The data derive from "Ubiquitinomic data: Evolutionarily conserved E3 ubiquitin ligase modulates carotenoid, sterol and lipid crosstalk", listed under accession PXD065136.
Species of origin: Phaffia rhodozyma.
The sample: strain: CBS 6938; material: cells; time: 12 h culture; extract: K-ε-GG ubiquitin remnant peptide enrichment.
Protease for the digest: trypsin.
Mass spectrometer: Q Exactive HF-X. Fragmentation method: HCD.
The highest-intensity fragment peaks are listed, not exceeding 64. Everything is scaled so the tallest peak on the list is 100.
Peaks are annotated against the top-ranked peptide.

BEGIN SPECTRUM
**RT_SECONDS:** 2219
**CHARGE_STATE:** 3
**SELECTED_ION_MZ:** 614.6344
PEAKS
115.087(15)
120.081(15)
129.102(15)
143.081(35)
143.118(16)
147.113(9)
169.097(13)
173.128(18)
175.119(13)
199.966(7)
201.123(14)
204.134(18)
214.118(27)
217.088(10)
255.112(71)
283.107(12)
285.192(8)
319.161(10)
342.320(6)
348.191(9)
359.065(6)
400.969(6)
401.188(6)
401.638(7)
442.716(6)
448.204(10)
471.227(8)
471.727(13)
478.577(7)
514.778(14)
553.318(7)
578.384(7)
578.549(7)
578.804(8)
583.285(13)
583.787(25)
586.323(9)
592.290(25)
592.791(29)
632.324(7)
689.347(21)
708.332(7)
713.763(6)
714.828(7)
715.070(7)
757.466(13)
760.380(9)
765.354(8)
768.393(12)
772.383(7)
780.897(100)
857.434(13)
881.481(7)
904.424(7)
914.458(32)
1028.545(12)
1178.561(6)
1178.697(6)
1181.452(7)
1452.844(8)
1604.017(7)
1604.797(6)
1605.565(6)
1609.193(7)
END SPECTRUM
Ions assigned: 143.081 b2, 914.458 y10, 214.118 b3, 689.347 y7, 204.134 y2, 129.102 y1-18, 115.087 a2, 857.434 y9, 448.204 y4, 319.161 y3, 147.113 y1, 760.380 y8, 765.354 y14^2, 578.804 y11^2, 632.324 y6
Sequences that fit:
* AAAVDEEK(gg)GPAGAIEDGK (99%)
PTMs: a diglycine remnant of ubiquitin on K8
Calculated mass: 1840.8803 Da
Error: +0.6 ppm
Bonds covered: 13 of 17
Protein: Abc transporter (A0A0F7SPL0)
Position in protein: 846-863
Measured neutral mass: 1840.881 Da